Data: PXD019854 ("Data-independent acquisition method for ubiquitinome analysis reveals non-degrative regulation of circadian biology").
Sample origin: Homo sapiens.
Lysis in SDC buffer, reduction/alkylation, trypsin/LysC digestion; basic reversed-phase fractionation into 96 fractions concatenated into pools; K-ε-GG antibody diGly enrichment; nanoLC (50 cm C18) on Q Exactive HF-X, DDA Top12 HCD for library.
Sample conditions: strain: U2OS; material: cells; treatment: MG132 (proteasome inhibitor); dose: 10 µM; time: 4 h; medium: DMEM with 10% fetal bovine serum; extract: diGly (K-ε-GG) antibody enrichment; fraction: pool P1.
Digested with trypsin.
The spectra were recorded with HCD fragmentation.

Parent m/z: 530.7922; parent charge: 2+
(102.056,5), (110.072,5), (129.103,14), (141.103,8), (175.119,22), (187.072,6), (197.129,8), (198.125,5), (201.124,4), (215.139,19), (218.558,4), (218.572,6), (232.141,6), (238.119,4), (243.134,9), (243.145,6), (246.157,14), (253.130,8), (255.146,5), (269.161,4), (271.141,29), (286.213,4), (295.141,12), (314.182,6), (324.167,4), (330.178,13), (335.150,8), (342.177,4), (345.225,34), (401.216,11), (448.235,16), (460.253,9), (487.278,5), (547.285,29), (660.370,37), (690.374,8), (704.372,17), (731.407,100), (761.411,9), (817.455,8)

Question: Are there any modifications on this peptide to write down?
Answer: Yes, list a diglycine remnant of ubiquitin on K2.

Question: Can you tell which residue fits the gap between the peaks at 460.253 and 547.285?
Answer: The residue mass of serine (S) is 87.032, which matches the gap of 87.032.

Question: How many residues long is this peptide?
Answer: Residues: 9.

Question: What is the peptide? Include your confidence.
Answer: SK[GG]ALSDLGR [99%]

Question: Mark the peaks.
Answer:
y1	175.12
int LS	201.12
y2	232.14
int K[GG]A	314.18
b2	330.18
y3	345.23
b3	401.22
y4	460.25
y8++	487.28
y5	547.29
y6	660.37
y7	731.41

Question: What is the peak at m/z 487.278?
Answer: Ion: y8++. m/z: 487.278. Corresponds to the last 8 residues (KALSDLGR), charge 2+.